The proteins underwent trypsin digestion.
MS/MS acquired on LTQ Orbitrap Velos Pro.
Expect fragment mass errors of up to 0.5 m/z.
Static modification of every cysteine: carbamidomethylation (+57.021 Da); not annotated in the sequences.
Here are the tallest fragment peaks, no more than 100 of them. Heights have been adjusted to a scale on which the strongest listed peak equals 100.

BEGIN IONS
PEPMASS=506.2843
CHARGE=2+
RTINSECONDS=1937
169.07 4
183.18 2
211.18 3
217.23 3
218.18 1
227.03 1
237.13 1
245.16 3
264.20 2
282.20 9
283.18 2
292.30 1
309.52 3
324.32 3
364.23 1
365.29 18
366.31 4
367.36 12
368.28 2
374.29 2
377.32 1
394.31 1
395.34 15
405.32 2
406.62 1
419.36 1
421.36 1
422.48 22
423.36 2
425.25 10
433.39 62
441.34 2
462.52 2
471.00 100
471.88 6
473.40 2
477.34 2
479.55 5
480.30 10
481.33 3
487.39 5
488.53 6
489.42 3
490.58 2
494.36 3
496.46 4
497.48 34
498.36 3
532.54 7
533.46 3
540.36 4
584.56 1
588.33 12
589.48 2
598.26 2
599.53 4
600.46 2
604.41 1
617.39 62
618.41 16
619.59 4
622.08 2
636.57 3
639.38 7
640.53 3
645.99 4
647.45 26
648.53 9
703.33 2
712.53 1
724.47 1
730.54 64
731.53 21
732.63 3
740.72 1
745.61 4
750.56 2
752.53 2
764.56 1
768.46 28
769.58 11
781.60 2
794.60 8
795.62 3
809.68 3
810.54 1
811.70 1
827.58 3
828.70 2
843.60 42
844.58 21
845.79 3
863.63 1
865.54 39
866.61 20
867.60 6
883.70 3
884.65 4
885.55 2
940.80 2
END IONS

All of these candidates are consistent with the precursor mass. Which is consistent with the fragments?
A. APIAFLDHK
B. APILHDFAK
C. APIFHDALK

(B)

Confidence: 99%
Matched peaks:
ion	m/z
b3	282.20
y3	365.29
y3 isotope	366.31
a4	367.36
b4	395.34
y7^2	422.48
b8^2	433.39
y8^2	471.00
y4	480.30
y4 isotope	481.33
p-18^2	497.48
b5	532.54
b5 isotope	533.46
y5	617.39
y5 isotope	618.41
b6	647.45
b6 isotope	648.53
y6	730.54
y6 isotope	731.53
b7	794.60
b7 isotope	795.62
y7	843.60
y7 isotope	844.58
b8	865.54
b8 isotope	866.61